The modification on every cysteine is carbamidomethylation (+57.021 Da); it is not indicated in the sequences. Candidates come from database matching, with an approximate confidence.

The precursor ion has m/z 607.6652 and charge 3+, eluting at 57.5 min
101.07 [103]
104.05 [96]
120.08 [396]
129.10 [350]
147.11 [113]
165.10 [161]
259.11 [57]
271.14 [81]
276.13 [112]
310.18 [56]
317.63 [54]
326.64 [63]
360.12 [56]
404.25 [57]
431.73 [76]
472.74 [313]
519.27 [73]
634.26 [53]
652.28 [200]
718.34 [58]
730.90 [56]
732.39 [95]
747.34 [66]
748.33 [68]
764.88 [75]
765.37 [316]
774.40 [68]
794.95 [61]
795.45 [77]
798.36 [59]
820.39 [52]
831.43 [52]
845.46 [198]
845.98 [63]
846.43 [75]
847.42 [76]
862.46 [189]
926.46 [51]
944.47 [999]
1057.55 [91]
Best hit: MTKEDIIKPENLVYK
Match confidence: highly likely, 90%
Mods: none | Molecular formula: C82H137N19O25S | Precursor error: -0.9 ppm | Bond coverage: 7 of 14 | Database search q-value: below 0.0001 | Residues whose order the peaks leave open: M1-T2, E4-I6, P9-V13
Fragment matches: 129.10 -> y1-H2O+, 862.46 -> y7+, 147.11 -> y1+, 104.05 -> imm(M), 795.45 -> y13++ isotope, 431.73 -> y7++, 794.95 -> y13++, 718.34 -> b6+, 730.90 -> y12++, 310.18 -> y2+, 831.43 -> b7+
Likely co-fragmented peptide: FQQTM[Oxidation]ILPDNVDKEK (3+, m/z 607.97): 404.25 -> y3+, 519.27 -> y4+, 652.28 -> b5+, 732.39 -> y6+, 847.42 -> y7+, 944.47 -> y8+, 1057.55 -> y9+

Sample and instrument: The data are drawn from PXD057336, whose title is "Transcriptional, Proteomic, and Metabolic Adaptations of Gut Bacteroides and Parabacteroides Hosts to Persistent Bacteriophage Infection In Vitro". Digestion of the proteins employed trypsin. MS instrument: Orbitrap Exploris 480 | fragmentation: HCD.